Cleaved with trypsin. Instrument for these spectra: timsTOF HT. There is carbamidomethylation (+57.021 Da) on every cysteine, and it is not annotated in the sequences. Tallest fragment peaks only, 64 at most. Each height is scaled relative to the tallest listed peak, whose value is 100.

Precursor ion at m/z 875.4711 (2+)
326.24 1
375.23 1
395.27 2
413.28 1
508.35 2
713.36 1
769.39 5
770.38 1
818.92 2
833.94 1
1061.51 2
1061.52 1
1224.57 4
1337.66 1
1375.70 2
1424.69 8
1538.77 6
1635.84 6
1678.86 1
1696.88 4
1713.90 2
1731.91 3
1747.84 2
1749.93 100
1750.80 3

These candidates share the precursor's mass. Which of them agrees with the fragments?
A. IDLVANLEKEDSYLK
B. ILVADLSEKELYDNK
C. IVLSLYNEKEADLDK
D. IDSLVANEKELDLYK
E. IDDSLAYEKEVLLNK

Answer: C

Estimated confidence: confident
Peak labels:
326.24,b3
375.23,y3
395.27,b4-H2O
413.28,b4
508.35,b5-H2O
769.39,y13++
818.92,y14++
1061.51,y9
1224.57,y10
1337.66,y11
1375.70,b12
1424.69,y12
1749.93,parent